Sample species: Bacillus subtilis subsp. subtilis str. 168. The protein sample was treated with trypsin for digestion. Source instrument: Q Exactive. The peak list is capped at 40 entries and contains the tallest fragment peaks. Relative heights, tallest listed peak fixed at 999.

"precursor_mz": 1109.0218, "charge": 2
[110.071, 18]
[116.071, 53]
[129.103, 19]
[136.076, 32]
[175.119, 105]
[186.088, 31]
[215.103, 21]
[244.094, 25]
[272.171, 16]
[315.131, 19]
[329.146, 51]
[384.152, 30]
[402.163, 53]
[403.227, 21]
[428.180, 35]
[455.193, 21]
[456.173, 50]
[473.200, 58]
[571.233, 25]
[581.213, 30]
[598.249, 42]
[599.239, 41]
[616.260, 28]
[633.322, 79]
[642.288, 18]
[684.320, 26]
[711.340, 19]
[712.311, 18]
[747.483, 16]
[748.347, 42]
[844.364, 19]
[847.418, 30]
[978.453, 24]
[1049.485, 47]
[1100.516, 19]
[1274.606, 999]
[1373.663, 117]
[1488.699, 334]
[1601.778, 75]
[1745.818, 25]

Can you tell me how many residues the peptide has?
Length: 20 residues.

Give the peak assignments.
175.12 is y1; 186.09 is int NA; 215.10 is int AE(me); 244.09 is int EN; 315.13 is int ENA; 329.15 is int NAE(me); 384.15 is b4-18; 402.16 is b4; 403.23 is y3; 455.19 is b5-18; 456.17 is b5-17; 473.20 is b5; 598.25 is b6-18; 599.24 is b6-17; 616.26 is b6; 633.32 is y5; 642.29 is int PQAMVD; 711.34 is b7-18; 712.31 is b7-17; 748.35 is y6; 844.36 is b8; 847.42 is y7; 978.45 is y8; 1049.49 is y9; 1100.52 is p-17^2; 1274.61 is y11; 1373.66 is y12; 1488.70 is y13; 1601.78 is y14

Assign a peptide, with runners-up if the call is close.
1. ASENAE(me)IDVPQAMVDTELDR 90%

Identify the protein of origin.
Trigger factor (tig, P80698), residues 296 to 315.

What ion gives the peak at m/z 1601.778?
At m/z 1601.778 the ion is y14, which denotes the last 14 residues (IDVPQAMVDTELDR), charge 1+.

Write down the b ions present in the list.
b4, b5, b6 and b8.